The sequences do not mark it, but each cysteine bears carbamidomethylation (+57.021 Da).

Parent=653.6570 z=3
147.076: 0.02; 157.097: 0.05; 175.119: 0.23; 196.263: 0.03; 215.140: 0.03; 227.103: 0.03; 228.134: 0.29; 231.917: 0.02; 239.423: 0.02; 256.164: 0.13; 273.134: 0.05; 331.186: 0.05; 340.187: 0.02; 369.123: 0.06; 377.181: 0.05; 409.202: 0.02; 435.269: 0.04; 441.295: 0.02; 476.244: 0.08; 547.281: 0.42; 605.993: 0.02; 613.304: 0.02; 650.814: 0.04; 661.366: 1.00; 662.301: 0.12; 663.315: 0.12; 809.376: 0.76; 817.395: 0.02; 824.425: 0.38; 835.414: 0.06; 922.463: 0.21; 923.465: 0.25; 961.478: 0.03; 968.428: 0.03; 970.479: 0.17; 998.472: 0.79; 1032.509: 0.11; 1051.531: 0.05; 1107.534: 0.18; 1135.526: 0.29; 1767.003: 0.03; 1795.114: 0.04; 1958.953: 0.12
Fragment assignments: 175.12 y1+, 227.10 internal PE, 331.19 y5++, 340.19 internal PEL, 409.20 b6-H2O++, 435.27 y3+, 547.28 y4-NH3+, 661.37 y5+, 817.40 b6-H2O+, 824.43 y6+, 835.41 b6+, 961.48 y7+, 970.48 a7+, 998.47 b7+, 1107.53 y8-NH3+, 1135.53 b8+, 1958.95 p+
Suggested sequence: IREWYSYHYPELFR
Confidence in the match: fairly confident
Formula: C95H127N23O23; Theoretical neutral mass: 1957.9475 Da; Error: +0.8 ppm; Share of listed intensity explained: 59%; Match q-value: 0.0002; From protein: Nucleolar protein 56 (nol-56, Q21276); Residues: 192-205; Precursor neutral mass: 1957.949 Da

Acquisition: Sample organism: Caenorhabditis elegans. Sample details: material: whole worm lysate, RNA bait pulldown; time: gravid adult; medium: NGM plates with E. coli HB101. Protease used: trypsin. Mass spectrometer: Q Exactive. Where isotope peaks gave a fragment's charge, it was converted to its singly charged m/z.